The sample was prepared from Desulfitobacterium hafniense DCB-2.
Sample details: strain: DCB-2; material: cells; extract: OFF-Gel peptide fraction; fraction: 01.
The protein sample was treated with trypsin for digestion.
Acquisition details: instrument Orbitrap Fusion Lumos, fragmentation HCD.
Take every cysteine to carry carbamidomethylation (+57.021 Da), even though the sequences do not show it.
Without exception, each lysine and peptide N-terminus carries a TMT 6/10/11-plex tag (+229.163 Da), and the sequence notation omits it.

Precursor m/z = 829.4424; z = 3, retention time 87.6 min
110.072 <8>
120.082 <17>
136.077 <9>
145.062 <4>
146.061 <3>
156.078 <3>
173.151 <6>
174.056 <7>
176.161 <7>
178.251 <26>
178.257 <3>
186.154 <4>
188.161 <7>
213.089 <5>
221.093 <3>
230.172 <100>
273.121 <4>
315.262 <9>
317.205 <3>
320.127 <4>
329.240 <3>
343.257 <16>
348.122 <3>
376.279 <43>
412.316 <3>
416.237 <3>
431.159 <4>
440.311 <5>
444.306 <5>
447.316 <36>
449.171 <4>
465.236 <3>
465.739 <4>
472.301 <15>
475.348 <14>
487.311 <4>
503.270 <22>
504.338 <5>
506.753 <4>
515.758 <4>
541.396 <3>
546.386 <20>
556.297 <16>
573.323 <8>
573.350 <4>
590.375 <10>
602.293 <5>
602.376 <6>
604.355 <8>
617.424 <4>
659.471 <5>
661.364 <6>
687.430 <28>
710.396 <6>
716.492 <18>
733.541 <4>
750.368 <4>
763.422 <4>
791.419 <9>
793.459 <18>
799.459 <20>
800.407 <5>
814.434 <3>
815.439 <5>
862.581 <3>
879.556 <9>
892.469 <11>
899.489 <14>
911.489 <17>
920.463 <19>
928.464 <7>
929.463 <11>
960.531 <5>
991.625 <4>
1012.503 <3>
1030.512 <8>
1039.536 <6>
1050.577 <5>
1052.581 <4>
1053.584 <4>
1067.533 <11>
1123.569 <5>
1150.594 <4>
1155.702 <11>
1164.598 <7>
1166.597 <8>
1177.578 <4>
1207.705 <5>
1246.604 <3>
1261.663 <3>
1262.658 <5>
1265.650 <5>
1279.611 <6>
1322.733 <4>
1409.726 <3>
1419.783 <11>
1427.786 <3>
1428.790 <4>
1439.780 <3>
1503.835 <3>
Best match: IETW(diox)EFPDSEEEKK
Certainty: strong
Alternatives: none found
Formula: C103[13C]12H175N20[15N]3O37
Calculated mass: 2485.2833 Da
Precursor error: +8.9 ppm
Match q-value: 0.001
From protein: Oxidoreductase domain protein (Dhaf_4503, B8FWK6)
Neutral mass: 2485.305 Da
Order taken from the database: S9-E10
Annotated peaks: 120.082: F immonium | 230.172: intact tag | 315.262: a1 | 343.257: b1 | 376.279: y1 | 431.159: int ETW(diox)-H2O | 444.306: a2 | 449.171: int ETW(diox) | 472.301: b2 | 487.311: y4-H2O++ | 573.350: b3 | 604.355: y6++ | 710.396: y8++ | 733.541: y2 | 763.422: a4 | 791.419: b4 | 862.581: y3 | 892.469: a5 | 920.463: b5 | 991.625: y4 | 1039.536: a6 | 1067.533: b6 | 1164.598: b7 | 1207.705: y6 | 1279.611: b8 | 1322.733: y7 | 1419.783: y8